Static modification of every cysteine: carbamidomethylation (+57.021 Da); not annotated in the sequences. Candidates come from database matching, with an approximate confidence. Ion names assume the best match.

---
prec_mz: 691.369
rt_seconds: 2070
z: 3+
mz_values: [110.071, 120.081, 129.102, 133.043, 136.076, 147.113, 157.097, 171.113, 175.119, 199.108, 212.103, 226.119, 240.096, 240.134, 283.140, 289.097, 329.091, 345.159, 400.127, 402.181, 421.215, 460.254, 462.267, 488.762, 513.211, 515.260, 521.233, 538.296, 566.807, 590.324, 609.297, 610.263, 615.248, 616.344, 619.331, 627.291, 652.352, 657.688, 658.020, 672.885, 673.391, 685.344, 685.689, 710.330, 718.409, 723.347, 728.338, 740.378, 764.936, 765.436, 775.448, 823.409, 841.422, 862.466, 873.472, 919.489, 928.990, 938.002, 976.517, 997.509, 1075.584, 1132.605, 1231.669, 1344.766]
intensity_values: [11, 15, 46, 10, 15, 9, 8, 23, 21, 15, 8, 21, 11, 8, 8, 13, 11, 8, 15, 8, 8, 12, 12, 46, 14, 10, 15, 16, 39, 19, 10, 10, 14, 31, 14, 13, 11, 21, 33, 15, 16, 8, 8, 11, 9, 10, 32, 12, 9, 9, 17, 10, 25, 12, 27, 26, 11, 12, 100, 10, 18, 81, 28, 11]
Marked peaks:
mz,ion
175.119,y1
462.267,y4
590.324,y5
718.409,y6
775.448,y7
862.466,y8
919.489,y9
460.254,y9++
976.517,y10
488.762,y10++
1075.584,y11
538.296,y11++
1132.605,y12
566.807,y12++
1231.669,y13
616.344,y13++
1344.766,y14
672.885,y14++
764.936,y16++
873.472,y18++
657.688,y20+++
199.108,b2
615.248,b6
728.338,b7
841.422,b8
997.509,b10
928.990,y19-NH3++
710.330,b7-H2O
823.409,b8-H2O
171.113,a2
685.689,prec-NH3+++
129.102,int. VG-CO
157.097,int. VG
226.119,int. PQ
283.140,int. PQG
289.097,int. GCA
345.159,int. CAL
402.181,int. GCAL
627.291,int. PQGCAL
133.043,imm. C(cam)
658.020,y20+++ isotope
673.391,y14++ isotope
765.436,y16++ isotope
Call: TPQGCALLVGVGGSGKQSLSR [99%]
Theoretical neutral mass: 2071.0844 Da | Intensity explained: 80%

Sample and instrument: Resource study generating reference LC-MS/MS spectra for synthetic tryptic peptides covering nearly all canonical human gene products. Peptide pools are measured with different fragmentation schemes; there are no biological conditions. The sample: run type: standard. Peptide fragmentation: HCD. The sample consists of synthetic peptides.